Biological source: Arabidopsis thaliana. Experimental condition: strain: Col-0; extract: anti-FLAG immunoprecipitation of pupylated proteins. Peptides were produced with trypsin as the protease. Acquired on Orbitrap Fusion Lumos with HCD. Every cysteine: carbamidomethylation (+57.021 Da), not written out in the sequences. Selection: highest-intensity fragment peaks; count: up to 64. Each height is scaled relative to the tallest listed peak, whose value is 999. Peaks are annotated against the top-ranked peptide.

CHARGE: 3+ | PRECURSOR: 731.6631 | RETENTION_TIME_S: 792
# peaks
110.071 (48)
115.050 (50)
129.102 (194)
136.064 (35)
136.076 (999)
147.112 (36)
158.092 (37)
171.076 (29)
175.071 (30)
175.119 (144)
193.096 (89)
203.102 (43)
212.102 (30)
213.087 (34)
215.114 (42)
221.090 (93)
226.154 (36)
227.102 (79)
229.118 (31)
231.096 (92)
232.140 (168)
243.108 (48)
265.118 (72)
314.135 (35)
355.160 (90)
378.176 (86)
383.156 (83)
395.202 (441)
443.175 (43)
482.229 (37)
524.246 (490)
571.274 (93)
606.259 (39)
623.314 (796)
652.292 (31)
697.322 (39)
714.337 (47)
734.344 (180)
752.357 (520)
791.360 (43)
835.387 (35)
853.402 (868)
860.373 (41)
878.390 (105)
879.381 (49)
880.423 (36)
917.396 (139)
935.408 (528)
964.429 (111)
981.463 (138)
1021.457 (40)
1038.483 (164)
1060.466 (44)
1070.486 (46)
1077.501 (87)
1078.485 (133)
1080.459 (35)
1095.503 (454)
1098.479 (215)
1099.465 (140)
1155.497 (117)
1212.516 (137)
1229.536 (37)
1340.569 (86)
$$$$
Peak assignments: internal-GG 115.05, imm(Y) 136.08, y1-17 158.09, y1 175.12, internal-YG-28 193.10, internal-TE-28 203.10, internal-TE-18 213.09, y2-17 215.11, internal-YG 221.09, b2 226.15, internal-PE 227.10, internal-EV 229.12, internal-TE 231.10, y2 232.14, internal-GGQ 243.11, internal-PES 314.14, y3-17 378.18, y3 395.20, internal-PESE 443.18, y8-18(2+) 482.23, y4 524.25, b5 571.27, y5 623.31, b6 734.34, y6 752.36, b7 791.36, y7 853.40, b8-18 860.37, b8 878.39, b9-18 917.40, b9 935.41, y8-17 964.43, y8 981.46, y9-17 1021.46, y9 1038.48, y10-18 1077.50, y10-17 1078.49, b10-18 1080.46, y10 1095.50, b10 1098.48, b11 1155.50, b12 1212.52, b13 1340.57
Best match: KPESEYGSGYGGQTEVEYGR
P(correct): 99%
Modified residues: none | Chemical formula: C94H137N25O36 | Calculated monoisotopic mass: 2191.9658 Da | Precursor mass error: +0.8 ppm | Share of listed intensity explained: 87% | Measured neutral mass: 2191.967 Da | Order taken from the database: K1-P2, E3-E5